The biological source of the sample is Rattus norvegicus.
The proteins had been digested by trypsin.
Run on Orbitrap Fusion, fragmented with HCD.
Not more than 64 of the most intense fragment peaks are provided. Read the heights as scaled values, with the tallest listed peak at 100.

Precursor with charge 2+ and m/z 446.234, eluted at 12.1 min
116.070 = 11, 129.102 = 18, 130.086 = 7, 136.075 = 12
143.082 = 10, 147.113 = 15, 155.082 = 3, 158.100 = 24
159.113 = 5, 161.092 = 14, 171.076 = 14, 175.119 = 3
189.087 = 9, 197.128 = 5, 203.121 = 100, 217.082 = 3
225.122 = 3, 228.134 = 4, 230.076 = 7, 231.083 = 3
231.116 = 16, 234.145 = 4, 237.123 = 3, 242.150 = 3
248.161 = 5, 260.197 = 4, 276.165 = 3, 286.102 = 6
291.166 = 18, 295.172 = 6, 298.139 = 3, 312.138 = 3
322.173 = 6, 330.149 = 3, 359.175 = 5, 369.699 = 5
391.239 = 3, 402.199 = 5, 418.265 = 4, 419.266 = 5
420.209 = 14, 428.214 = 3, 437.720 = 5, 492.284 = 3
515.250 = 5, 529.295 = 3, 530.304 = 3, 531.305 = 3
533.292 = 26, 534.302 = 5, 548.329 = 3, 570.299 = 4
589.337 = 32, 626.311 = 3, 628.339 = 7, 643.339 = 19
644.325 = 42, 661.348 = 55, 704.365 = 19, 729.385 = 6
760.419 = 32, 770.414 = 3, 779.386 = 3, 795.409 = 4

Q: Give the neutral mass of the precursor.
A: Computed: 890.453 Da. Method: (m/z − 1.00728) × 2.

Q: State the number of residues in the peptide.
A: Number of residues: 8.

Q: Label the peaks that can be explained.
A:
y1 147.113
y2 234.145
y3 291.166
y4 420.209
y5 533.292
y6 661.348
y7 760.419
b2 231.116
b3 359.175
y1-H2O 129.102
y1-NH3 130.086
y4-H2O 402.199
y6-H2O 643.339
y6-NH3 644.325
y6-H2O^2+ 322.173
a2 203.121
precursor-NH3^2+ 437.720
int(VQ) 228.134
int(QL) 242.150
int(QLEG) 428.214

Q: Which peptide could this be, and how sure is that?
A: MVQLEGSK
How sure: almost certain, 99%

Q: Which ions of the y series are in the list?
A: y1, y2, y3, y4, y5, y6 and y7.